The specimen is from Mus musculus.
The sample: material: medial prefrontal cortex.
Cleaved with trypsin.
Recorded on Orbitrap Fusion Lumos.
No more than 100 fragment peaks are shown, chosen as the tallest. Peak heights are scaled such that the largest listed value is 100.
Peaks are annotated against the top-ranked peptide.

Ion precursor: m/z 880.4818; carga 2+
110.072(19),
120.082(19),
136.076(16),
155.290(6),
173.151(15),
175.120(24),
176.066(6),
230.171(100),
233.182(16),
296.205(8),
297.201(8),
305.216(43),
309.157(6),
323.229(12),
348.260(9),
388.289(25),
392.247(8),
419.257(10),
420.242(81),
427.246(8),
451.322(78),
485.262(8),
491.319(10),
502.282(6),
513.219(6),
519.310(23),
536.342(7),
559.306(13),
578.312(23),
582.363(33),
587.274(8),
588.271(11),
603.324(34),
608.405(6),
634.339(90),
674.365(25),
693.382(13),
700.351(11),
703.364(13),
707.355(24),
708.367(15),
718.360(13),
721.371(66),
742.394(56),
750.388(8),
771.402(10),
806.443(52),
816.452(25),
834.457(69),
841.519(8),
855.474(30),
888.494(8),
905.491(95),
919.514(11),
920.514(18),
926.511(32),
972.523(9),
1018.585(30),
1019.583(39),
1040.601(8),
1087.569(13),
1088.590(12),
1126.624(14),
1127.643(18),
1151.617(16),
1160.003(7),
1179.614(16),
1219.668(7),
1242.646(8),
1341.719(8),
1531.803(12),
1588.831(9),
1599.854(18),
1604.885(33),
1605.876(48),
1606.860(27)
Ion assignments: 305.216: tag ion | 392.247: a1 | 420.242: b1 | 451.322: y1 | 491.319: a2 | 519.310: b2 | 582.363: y2 | 634.339: b3 | 703.364: b4-H2O | 721.371: b4 | 742.394: y3 | 816.452: b5-H2O | 834.457: b5 | 855.474: y4 | 905.491: b6 | 926.511: y5 | 1018.585: b7 | 1126.624: y7
Ranking:
  [+304.2071]-DVDSLALC[+57.0215]MK[+304.2071], 90%
Formula: C63[13C]14H132N14[15N]4O23S2
Calculated monoisotopic mass: 1758.9505 Da
Precursor error: -0.8 ppm
Bonds covered: 9 of 9
Observed mass: 1758.949 Da